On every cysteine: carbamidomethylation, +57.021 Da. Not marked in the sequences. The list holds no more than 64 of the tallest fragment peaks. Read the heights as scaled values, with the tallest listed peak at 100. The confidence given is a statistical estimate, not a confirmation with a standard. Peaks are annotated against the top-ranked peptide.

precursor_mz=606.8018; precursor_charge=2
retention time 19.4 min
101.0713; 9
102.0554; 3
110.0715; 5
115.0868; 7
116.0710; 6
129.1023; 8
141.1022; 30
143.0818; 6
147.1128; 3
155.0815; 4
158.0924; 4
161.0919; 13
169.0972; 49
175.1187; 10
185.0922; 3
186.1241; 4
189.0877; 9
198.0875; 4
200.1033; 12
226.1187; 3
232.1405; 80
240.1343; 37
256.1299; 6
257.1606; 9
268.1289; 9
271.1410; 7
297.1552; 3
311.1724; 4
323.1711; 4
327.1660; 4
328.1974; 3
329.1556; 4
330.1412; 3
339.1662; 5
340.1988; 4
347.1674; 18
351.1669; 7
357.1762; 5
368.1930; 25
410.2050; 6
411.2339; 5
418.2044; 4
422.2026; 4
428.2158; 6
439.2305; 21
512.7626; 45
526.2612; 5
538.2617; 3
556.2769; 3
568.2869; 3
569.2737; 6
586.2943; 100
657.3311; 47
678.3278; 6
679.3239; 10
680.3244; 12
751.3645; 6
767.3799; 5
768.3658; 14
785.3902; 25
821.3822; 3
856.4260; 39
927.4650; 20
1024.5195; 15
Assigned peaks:
175.1187 → y1
232.1405 → y2
347.1674 → y3
418.2044 → y4
586.2943 → y6
657.3311 → y7
785.3902 → y8
856.4260 → y9
927.4650 → y10
1024.5195 → y11
512.7626 → y11 2+
189.0877 → b2
357.1762 → b4
428.2158 → b5
556.2769 → b6
158.0924 → y1-NH3
329.1556 → y3-H2O
330.1412 → y3-NH3
569.2737 → y6-NH3
768.3658 → y8-NH3
268.1289 → b3-H2O
339.1662 → b4-H2O
410.2050 → b5-H2O
538.2617 → b6-H2O
161.0919 → a2
115.0868 → internal-AA-CO
141.1022 → internal-PA-CO
143.0818 → internal-AA
169.0972 → internal-PA
185.0922 → internal-SP
200.1033 → internal-AQ
240.1343 → internal-PAA
256.1299 → internal-SPA
271.1410 → internal-AAQ
297.1552 → internal-QAP
311.1724 → internal-APAA
327.1660 → internal-SPAA
368.1930 → internal-PAAQ
439.2305 → internal-PAAQA
101.0713 → immonium Q
Likeliest peptide: TSPAAQAPAAN(+0.98)GR
P(correct): 99%
Competing matches: none close
Modified residues: deamidation on N11 | Theoretical neutral mass: 1211.5895 Da | Mass error: -0.3 ppm | Share of listed intensity explained: 85% | Protein: Uncharacterized protein (D9Q98_001600, A0A9D4TUM8) | Position in protein: 2-14 | Species: Chlorella vulgaris | Order not shown by the fragments: T1-S2, P8-A9

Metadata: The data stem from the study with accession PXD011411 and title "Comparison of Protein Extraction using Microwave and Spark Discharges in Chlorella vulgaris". The analysed material came from Chlorella vulgaris. The study compares protein extraction from the green alga Chlorella vulgaris by classical microwave treatment and by a self-developed spark discharge (plasma), and looks at protein modifications to judge which method is gentler. Proteins were recovered from the supernatant and the pellet, processed either directly after treatment or after 2 h incubation on ice. Peptides were generated by digestion with trypsin. Instrument used: Q Exactive. Fragmentation used: HCD.